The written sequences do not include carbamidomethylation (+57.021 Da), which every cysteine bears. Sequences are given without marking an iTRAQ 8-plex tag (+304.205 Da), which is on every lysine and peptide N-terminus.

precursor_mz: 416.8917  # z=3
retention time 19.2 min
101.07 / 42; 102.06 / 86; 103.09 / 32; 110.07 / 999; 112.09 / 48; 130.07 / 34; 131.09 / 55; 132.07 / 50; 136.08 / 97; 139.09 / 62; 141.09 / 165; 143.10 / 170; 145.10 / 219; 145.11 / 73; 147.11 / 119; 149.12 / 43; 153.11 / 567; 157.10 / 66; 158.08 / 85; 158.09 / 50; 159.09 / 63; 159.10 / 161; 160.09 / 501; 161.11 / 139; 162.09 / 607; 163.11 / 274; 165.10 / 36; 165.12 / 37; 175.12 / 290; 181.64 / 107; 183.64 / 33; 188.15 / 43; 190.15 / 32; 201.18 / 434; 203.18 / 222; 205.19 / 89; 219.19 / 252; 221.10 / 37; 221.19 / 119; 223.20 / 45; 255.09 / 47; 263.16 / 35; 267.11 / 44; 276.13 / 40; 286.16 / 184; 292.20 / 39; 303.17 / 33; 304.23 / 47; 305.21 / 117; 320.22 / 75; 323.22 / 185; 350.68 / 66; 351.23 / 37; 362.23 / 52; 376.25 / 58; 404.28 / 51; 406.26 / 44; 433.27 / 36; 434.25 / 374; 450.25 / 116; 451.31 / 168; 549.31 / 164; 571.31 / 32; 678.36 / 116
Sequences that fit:
1. EHEVFQR 99%
Precursor mass error: -2.6 ppm
Share of listed intensity explained: 32%
Backbone bonds with an ion: 6 of 6
Protein: DnaJ homolog subfamily A member 2 (DNAJA2, O60884)
Protein positions: 256-262
Protein's organism: Homo sapiens
Order not fixed by the main ion series: none
Interpreted peaks:
mz,ion
110.07,imm H
434.25,b(1)
175.12,y(1)
286.16,b(2)++
549.31,y(4)
305.21,whole tag
450.25,y(3)
678.36,y(5)
102.06,imm E
350.68,b(3)++
158.09,y(1)-NH3
112.09,imm R-NH3
406.26,a(1)
101.07,imm Q
303.17,y(2)
571.31,b(2)

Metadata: Sampled organism(s): Homo sapiens. Enzyme used for proteolysis: trypsin. The data come from Q Exactive.